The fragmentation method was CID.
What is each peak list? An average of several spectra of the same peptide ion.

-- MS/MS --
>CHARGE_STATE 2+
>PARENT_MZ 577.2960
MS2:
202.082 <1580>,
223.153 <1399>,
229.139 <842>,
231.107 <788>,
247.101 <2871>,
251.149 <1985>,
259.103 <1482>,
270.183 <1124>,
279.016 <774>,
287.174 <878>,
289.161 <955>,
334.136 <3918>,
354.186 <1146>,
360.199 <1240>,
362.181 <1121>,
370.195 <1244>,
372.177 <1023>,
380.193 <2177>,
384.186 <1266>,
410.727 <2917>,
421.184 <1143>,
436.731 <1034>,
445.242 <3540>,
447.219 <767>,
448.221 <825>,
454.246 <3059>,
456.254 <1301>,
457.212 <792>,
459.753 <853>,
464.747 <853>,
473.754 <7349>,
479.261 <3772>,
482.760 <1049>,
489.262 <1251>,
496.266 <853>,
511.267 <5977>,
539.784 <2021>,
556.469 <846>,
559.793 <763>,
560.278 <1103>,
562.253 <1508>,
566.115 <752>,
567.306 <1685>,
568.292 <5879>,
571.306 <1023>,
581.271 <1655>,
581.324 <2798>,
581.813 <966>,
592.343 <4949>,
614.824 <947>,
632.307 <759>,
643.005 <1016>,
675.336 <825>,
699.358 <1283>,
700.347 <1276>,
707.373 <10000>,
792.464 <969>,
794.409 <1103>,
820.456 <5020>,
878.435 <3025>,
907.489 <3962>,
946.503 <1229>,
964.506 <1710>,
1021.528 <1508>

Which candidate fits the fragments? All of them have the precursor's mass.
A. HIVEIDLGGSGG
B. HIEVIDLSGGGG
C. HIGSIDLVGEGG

B; HIEVIDLSGGGG. In terms of matched b and y ions, the counts are 14 for A, 20 for B and 4 for C.

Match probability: 99%
Identified fragments:
internal SGG: 202.082
a2: 223.153
y4: 247.101
b2: 251.149
internal SGGG: 259.103
y5: 334.136
b6^2: 354.186
b3-H2O: 362.181
b3: 380.193
b7^2: 410.727
b8-H2O^2: 445.242
y6: 447.219
b8^2: 454.246
b9-H2O^2: 473.754
b4: 479.261
b9^2: 482.760
b10^2: 511.267
b11^2: 539.784
y7: 562.253
p-H2O^2: 568.292
b5: 592.343
y8: 675.336
b6: 707.373
a7: 792.464
b7: 820.456
b8: 907.489
b9-H2O: 946.503
b9: 964.506
b10: 1021.528